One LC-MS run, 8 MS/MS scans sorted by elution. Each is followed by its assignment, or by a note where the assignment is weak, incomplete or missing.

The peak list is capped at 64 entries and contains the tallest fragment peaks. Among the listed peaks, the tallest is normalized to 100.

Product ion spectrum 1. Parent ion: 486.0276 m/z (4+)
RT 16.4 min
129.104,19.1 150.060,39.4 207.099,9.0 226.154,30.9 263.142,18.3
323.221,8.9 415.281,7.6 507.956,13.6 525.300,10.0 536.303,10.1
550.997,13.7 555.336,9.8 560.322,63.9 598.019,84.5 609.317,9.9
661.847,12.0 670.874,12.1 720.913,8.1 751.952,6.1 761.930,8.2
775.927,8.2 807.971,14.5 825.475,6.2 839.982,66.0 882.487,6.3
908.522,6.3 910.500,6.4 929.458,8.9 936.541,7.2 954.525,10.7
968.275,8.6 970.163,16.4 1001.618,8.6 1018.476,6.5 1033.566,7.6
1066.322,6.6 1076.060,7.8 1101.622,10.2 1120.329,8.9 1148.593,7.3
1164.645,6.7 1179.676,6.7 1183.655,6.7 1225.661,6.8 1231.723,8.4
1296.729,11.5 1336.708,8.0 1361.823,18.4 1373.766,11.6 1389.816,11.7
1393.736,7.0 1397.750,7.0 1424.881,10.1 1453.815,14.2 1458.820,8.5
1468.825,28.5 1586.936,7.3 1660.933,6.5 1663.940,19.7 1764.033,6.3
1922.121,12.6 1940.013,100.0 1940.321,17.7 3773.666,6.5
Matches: {"KPPKPVSKM[+15.9949]RMATPLLM": 0.50, "KPPKPVSKMRM[+15.9949]ATPLLM": 0.35}
The peaks do not settle the modification site.
Fragment annotation (first sequence):
y1	150.060
y2	263.142
y12	1393.736
b2	226.154
b11	1296.729
b13	1468.825
b15++	839.982
b15+++	560.322
b16+++	598.019
b15-H2O	1660.933

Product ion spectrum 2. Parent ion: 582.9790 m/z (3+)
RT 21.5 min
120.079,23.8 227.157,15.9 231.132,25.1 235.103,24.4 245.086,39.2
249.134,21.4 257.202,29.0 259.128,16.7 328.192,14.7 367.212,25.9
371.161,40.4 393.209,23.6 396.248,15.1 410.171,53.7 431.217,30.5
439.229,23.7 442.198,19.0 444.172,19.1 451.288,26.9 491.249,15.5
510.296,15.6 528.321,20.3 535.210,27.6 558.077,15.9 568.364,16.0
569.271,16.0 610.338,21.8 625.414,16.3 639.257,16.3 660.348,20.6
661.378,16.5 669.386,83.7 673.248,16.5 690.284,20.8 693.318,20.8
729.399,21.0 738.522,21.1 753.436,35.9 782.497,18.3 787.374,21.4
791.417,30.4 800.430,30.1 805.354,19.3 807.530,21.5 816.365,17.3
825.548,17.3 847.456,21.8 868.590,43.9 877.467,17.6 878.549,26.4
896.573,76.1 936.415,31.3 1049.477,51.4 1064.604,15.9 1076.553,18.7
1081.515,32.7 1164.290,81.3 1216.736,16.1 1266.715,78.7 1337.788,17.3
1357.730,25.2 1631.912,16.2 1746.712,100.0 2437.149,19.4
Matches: {"GAKRVIISAPSADAPM[+15.9949]F": 0.90}
Fragment annotation:
y3	410.171
b6	625.414
b9	896.573
b13	1266.715
b14++	669.386
b16++	791.417
b3-H2O++	120.079
b8-H2O	807.530
b9-H2O	878.549

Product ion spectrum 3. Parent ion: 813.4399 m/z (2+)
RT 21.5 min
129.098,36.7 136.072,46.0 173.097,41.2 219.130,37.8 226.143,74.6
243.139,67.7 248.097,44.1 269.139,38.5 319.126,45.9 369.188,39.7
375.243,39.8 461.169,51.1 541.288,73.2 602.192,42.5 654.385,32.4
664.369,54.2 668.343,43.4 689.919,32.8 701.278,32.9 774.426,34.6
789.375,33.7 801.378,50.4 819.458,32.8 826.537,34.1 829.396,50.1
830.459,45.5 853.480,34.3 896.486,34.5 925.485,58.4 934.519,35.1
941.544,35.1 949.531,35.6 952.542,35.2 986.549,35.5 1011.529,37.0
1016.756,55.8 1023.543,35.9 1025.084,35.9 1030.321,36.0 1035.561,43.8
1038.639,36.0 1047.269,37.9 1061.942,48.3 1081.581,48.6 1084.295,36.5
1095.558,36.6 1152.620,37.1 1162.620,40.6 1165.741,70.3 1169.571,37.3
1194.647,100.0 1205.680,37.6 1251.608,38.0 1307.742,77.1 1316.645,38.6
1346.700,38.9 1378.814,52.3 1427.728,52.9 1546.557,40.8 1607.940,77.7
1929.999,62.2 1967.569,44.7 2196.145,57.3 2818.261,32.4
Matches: {"VGVFQHGKVEIIAND": 0.98}
Fragment annotation:
y3	319.126
y10	1095.558
b6	668.343
b8	853.480
b9	952.542
b10	1081.581
b10++	541.288
b11	1194.647
b12	1307.742
b12++	654.385
b9-H2O	934.519

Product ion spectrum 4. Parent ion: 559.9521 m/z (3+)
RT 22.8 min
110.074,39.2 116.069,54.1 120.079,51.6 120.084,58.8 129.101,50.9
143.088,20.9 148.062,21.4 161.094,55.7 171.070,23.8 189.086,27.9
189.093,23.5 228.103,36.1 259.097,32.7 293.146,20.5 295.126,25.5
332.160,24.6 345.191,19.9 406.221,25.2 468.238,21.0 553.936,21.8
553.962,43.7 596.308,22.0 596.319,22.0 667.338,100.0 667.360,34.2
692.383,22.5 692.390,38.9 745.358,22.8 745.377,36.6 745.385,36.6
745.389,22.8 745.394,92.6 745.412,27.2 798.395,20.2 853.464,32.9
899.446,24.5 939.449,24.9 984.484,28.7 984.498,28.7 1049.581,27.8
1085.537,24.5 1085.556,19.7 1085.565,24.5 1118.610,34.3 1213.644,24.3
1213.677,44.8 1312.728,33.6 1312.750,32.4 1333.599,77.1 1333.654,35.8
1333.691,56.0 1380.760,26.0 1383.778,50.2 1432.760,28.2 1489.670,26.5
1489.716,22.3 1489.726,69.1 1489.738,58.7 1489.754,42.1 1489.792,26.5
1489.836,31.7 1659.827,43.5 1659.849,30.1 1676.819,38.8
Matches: {"STGVFTTMEKAGAHLQ": 0.90}
Fragment annotation:
y6	596.319
y8	853.464
y9	984.498
y10	1085.537
y12	1333.654
y12++	667.338
y14	1489.754
y14++	745.377
b2	189.086
a2	161.094
p-H2O+++	553.936
immonium H	110.074
immonium F	120.079

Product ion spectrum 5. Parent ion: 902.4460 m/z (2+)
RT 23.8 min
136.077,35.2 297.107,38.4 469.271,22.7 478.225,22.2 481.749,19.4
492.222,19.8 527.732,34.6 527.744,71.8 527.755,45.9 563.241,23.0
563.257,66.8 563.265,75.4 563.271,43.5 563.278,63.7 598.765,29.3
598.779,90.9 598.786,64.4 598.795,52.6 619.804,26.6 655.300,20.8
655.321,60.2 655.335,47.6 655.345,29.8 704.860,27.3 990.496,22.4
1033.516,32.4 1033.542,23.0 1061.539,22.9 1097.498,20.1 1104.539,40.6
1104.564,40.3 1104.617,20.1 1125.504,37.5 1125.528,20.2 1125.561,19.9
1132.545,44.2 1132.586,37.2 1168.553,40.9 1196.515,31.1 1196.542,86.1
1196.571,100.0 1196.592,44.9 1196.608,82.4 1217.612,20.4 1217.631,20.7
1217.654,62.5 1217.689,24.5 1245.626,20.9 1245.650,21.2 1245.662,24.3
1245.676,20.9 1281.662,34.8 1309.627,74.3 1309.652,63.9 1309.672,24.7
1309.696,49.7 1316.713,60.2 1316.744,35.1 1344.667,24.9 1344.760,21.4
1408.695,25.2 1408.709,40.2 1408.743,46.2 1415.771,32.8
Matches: {"APM[+15.9949]YYRGAQAAIVVYD": 0.90}
Fragment annotation:
y2	297.107
b9++	527.744
b10	1125.504
b10++	563.257
b11	1196.542
b11++	598.779
b12	1309.627
b12++	655.321
b13	1408.709
b13++	704.860
b11-CH4SO	1132.545
a11	1168.553
immonium Y	136.077

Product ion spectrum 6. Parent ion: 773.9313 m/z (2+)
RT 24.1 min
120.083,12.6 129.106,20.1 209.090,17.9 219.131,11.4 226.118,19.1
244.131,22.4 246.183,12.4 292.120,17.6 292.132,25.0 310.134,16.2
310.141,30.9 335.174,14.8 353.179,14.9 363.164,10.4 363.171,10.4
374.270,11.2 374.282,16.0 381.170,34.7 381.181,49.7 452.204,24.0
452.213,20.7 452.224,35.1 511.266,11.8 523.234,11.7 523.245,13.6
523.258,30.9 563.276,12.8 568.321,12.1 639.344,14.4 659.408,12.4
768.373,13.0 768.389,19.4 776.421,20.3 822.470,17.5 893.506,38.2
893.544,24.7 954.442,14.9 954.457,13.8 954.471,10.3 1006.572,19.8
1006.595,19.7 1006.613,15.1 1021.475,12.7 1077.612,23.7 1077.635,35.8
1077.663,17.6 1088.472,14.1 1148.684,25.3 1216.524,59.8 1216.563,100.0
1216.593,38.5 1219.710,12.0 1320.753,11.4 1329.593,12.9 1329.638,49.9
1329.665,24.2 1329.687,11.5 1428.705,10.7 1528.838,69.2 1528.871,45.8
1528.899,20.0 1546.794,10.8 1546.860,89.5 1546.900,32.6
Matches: {"EPTAAAIAYGLDKKV": 0.99}
Fragment annotation:
y2	246.183
y3	374.282
y6	659.408
y7	822.470
y8	893.506
y9	1006.595
y10	1077.635
y11	1148.684
y12	1219.710
y13	1320.753
b2-H2O	209.090
b3-H2O	310.141
b4-H2O	381.181
b5-H2O	452.213
b6-H2O	523.245
p	1546.860
int. TAA-H2O	226.118
int. TAA	244.131
int. AYG	292.132

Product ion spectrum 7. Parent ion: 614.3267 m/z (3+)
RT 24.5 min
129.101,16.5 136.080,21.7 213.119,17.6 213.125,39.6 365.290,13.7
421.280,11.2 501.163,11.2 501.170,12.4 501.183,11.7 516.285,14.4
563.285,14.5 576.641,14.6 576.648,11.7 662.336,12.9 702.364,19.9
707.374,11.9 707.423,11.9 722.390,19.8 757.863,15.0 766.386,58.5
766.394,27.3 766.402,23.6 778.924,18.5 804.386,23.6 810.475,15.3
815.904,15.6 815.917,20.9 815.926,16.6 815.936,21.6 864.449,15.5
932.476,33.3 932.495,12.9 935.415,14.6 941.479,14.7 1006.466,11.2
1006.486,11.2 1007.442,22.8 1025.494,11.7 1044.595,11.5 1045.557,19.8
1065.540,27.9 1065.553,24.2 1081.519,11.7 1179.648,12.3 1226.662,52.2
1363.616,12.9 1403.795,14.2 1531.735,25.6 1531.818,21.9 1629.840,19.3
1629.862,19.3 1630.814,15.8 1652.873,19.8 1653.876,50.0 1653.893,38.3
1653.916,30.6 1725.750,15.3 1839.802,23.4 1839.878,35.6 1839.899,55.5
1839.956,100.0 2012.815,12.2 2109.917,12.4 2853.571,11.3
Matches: {"LPVQLQRAMAAEAEASR": 0.99}
Fragment annotation:
y8	804.386
y9	935.415
y10	1006.466
y13++	702.364
y14	1531.735
y14++	766.386
y15	1630.814
y15++	815.917
y16++	864.449
b11	1179.648
y14-NH3++	757.863

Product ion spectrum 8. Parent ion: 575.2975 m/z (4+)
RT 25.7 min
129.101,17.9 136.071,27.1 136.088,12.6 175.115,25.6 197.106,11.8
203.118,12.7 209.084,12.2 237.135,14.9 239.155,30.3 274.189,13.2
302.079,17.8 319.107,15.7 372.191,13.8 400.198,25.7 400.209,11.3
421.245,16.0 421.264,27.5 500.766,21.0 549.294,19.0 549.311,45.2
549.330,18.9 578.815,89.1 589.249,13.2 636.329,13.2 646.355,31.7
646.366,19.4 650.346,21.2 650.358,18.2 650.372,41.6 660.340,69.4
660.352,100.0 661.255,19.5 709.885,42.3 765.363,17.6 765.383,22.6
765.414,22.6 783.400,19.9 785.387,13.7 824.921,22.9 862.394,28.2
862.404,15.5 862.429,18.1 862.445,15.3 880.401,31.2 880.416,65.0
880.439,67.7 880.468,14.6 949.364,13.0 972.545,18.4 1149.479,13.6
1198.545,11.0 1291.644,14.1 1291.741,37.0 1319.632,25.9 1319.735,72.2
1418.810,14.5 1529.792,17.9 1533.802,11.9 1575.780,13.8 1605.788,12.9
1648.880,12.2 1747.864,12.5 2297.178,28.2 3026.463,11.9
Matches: {"GRGEPRFISVGYVDDTQFVR": 0.99}
Fragment annotation:
y2	274.189
y3	421.264
y4	549.311
y5	650.358
y6	765.383
y7	880.416
b4	400.198
b9++	500.766
b11++	578.815
b12++	660.352
b13++	709.885
b14	1533.802
b15++	824.921
y7-H2O	862.404
b2-NH3	197.106
b6-NH3	636.329
b7-NH3	783.400

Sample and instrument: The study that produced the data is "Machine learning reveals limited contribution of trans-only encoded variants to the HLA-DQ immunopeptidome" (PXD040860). Sample organism: Homo sapiens. The sample: run type: fraction series; strain: IHW09043; material: HLA-homozygous B lymphoblastoid cells; medium: RPMI with 15% fetal bovine serum and sodium pyruvate; extract: HLA-DQ-bound peptides (SPVL3 antibody affinity eluate); fraction: RP-HPLC fraction 22. Digestion enzyme: none used. Spectrometer: TripleTOF 5600.